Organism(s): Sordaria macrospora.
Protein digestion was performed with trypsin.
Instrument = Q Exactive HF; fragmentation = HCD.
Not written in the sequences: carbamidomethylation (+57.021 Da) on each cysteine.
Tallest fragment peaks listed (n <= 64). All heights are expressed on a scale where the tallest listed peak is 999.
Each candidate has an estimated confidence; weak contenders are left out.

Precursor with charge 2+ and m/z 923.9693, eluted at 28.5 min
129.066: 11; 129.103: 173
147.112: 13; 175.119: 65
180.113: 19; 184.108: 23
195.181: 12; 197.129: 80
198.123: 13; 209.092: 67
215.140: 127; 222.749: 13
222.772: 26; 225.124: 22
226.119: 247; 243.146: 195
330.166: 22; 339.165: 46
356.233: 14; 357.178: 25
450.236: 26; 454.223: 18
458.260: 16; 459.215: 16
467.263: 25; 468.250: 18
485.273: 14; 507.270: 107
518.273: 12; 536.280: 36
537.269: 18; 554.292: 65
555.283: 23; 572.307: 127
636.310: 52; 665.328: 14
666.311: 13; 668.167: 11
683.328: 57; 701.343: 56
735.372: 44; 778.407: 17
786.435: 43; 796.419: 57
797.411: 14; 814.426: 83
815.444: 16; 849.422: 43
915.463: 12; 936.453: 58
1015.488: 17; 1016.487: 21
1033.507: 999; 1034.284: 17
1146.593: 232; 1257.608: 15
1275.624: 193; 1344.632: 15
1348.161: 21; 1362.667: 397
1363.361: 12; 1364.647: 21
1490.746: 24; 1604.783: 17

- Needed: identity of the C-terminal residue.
  R, that is, arginine.

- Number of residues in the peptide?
  The peptide has 17 residues.

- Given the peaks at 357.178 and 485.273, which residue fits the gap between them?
  The residue matching the gap of 128.095 is lysine (K), residue mass 128.095.

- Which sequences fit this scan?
  EINKSELPSNVEGGAFR (confidence 99%)

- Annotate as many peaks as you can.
  129.066 int GA, 175.119 y1, 215.140 a2, 225.124 b2-H2O, 243.146 int NK, 330.166 int SEL, 339.165 b3-H2O, 357.178 b3, 458.260 int KSEL, 467.263 b4-H2O, 468.250 b4-NH3, 485.273 b4, 507.270 y5, 554.292 b5-H2O, 555.283 b5-NH3, 572.307 b5, 636.310 y6, 683.328 b6-H2O, 701.343 b6, 735.372 y7, 786.435 a7, 796.419 b7-H2O, 797.411 b7-NH3, 814.426 b7, 849.422 y8, 915.463 precursor-NH3++, 936.453 y9, 1015.488 y10-H2O, 1016.487 y10-NH3, 1033.507 y10, 1146.593 y11, 1257.608 y12-H2O, 1275.624 y12, 1344.632 y13-H2O, 1362.667 y13, 1490.746 y14, 1604.783 y15